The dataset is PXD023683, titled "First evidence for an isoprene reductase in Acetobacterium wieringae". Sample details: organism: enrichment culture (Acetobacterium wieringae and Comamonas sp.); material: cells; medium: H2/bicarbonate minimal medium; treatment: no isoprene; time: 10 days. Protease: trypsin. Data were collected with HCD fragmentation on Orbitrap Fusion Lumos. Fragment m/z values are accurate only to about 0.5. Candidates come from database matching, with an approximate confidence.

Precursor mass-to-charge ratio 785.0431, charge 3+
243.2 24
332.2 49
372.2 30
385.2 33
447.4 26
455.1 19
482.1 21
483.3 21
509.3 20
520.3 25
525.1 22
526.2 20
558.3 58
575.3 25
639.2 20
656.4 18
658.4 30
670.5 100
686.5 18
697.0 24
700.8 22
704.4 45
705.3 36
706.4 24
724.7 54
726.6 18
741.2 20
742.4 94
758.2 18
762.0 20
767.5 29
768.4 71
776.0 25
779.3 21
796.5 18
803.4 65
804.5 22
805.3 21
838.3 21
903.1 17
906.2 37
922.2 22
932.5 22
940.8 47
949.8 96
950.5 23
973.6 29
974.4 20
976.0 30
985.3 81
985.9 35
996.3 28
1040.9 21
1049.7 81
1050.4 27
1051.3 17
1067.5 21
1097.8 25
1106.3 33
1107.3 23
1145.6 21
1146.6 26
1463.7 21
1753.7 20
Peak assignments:
332.2: y3
447.4: y4
575.3: y5
704.4: y6
803.4: y7
973.6: y9
1145.6: y11
1753.7: y16
906.2: y17 2+
949.8: y18 2+
985.3: y19 2+
1049.7: y20 2+
1106.3: y21 2+
385.2: b4
776.0: b16 2+
558.3: y5-NH3
976.0: y19-H2O 2+
779.3: parent-H2O 3+
804.5: y7 isotope
Top hit: AALEASGYKDSDGDGIVEKDGQK
Estimated probability: 99%
Modifications: none
Chemical formula: C98H157N27O40
Error: -0.3 ppm
Bonds covered: 13 of 22
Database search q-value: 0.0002
Stretches of unproven order: Y8-D12, G13-D14, G15-I16, G21-K23